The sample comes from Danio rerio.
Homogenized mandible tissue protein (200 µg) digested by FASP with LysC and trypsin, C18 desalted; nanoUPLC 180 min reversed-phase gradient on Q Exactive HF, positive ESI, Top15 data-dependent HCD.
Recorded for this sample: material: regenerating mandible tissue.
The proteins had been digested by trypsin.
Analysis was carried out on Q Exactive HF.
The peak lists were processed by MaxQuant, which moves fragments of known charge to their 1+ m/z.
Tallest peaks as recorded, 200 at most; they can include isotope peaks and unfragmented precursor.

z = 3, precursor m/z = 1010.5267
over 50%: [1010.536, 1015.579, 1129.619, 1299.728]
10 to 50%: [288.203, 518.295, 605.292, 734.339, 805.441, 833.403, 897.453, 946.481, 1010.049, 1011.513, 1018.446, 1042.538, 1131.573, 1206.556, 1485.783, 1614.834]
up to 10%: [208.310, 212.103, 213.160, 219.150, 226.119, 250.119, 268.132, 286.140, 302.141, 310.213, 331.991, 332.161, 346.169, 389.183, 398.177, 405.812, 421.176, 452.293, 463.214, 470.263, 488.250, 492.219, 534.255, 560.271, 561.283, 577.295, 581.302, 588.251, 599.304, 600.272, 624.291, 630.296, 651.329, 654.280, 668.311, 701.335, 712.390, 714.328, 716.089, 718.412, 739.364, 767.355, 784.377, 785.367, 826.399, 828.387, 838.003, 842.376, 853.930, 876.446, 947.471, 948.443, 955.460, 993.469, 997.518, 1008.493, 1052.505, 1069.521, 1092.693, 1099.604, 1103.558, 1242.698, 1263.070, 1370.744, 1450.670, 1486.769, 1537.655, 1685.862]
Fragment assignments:
- 212.10: internal-NP
- 213.16: internal-VI
- 268.13: internal-PST-H2O
- 286.14: internal-PST
- 288.20: y2
- 310.21: internal-VIP
- 421.18: b4
- 470.26: internal-PSTLA
- 492.22: b5
- 518.30: y4
- 577.30: a6
- 599.30: internal-PSTLAE
- 605.29: b6
- 718.41: y6
- 734.34: b7
- 805.44: y7
- 833.40: b8
- 946.48: b9
- 1015.58: y9
- 1042.54: y20 2+
- 1129.62: y10
- 1242.70: y11
- 1299.73: y12
- 1370.74: y13
- 1485.78: y14
- 1614.83: y15
- 1685.86: y16
Suggested sequence: AYADALEVIPSTLAEN[Deamidated]AGLNPISTVTELR, near certain
PTMs: deamidation on N16
Elemental formula: C133H217N33O47
Calculated monoisotopic mass: 3028.5605 Da
Mass error: -0.7 ppm
From protein: T-complex protein 1 subunit delta (cct4, Q6PH46)
Residues: 447-475